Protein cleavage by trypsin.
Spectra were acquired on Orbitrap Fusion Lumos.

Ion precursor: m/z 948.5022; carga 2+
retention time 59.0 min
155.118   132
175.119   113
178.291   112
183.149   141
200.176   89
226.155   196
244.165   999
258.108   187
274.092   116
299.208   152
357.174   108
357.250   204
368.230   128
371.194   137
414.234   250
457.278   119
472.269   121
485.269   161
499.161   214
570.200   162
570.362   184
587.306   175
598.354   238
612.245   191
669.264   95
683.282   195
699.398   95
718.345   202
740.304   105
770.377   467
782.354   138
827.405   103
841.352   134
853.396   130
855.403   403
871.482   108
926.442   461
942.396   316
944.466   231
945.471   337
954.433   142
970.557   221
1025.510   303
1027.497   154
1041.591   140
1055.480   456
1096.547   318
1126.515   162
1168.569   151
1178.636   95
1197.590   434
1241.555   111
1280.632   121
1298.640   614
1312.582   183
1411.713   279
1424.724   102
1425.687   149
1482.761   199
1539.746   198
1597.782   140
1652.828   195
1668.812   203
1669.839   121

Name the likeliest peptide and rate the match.
KVADALTTAVAHMDDLPK
Confidence in the match: near certain

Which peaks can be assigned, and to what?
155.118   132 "?"
175.119   113 "?"
178.291   112 "?"
183.149   141 "?"
200.176   89 "a2"
226.155   196 "y2-H2O"
244.165   999 "y2"
258.108   187 "ADA internal"
274.092   116 "?"
299.208   152 "b3"
357.174   108 "VADA internal"
357.250   204 "y3"
368.230   128 "?"
371.194   137 "ADAL internal"
414.234   250 "b4"
457.278   119 "a5"
472.269   121 "y4"
485.269   161 "b5"
499.161   214 "HMDD internal"
570.200   162 "?"
570.362   184 "a6"
587.306   175 "y5"
598.354   238 "b6"
612.245   191 "?"
669.264   95 "?"
683.282   195 "?"
699.398   95 "b7"
718.345   202 "y6"
740.304   105 "?"
770.377   467 "b15 2+"
782.354   138 "?"
827.405   103 "?"
841.352   134 "?"
853.396   130 "?"
855.403   403 "y7"
871.482   108 "b9"
926.442   461 "y8"
942.396   316 "?"
944.466   231 "?"
945.471   337 "?"
954.433   142 "?"
970.557   221 "b10"
1025.510   303 "y9"
1027.497   154 "?"
1041.591   140 "b11"
1055.480   456 "?"
1096.547   318 "y10"
1126.515   162 "?"
1168.569   151 "?"
1178.636   95 "b12"
1197.590   434 "y11"
1241.555   111 "?"
1280.632   121 "y12-H2O"
1298.640   614 "y12"
1312.582   183 "?"
1411.713   279 "y13"
1424.724   102 "b14"
1425.687   149 "?"
1482.761   199 "y14"
1539.746   198 "b15"
1597.782   140 "y15"
1652.828   195 "b16"
1668.812   203 "y16"
1669.839   121 "?"

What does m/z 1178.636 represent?
m/z 1178.636 corresponds to b12, i.e. the first 12 residues (KVADALTTAVAH), charge 1+.